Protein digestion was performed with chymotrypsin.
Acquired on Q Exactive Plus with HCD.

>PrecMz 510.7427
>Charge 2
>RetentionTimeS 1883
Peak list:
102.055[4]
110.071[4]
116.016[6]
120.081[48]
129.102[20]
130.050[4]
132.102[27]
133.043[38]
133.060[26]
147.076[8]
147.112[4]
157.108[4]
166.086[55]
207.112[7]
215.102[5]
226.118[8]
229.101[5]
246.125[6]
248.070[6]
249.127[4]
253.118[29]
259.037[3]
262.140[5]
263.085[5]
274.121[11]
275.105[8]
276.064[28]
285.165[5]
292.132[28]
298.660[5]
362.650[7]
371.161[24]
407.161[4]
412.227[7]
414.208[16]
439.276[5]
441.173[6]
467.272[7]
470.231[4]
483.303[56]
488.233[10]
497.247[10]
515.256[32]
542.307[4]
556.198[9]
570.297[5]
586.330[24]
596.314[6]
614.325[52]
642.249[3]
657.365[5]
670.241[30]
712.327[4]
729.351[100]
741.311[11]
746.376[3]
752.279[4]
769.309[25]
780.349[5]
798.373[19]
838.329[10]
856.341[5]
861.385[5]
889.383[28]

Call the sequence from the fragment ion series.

Since the precursor at m/z 510.7427 has charge 2+, its neutral mass is 1019.471 Da.

y series, reading in from the C-terminus, initial value water plus a proton (19.018):
y1 132.102: +113.084 = L/I
y2 292.132: +160.030 = C(+57.02)
y3 407.161: +115.029 = D
Last y ion to whole peptide (MH+): 613.32 = residues left unassigned

Start at 1.007 (a proton) and follow the b series from the N-terminus:
b2 285.165: +284.158 = a gap consistent with Q + R
b3 414.208: +129.043 = E
b4 515.256: +101.048 = T
b5 614.325: +99.069 = V
b6 729.351: +115.026 = D
b7 889.383: +160.032 = C(+57.02)
MH+ - H2O - last b ion: 113.08 = L/I

The steps fix <284.158>ETVDC(+57.02)L, where a mass stands for residues that they leave open. Mass does not tell L from I, so L stands for either.

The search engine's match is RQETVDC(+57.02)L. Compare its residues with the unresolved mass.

284.158: RQ, 284.160 by calculation
The peptide's calculated mass is 1019.471 Da.

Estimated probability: 0.99
What each peak is:
  102.06 immonium E
  132.10 y1
  133.04 immonium C(cam)
  249.13 b4-H2O++
  274.12 y2-H2O
  285.17 b2
  292.13 y2
  298.66 b5-H2O++
  407.16 y3
  414.21 b3
  497.25 b4-H2O
  515.26 b4
  586.33 a5
  596.31 b5-H2O
  614.33 b5
  712.33 b6-NH3
  729.35 b6
  861.39 a7
  889.38 b7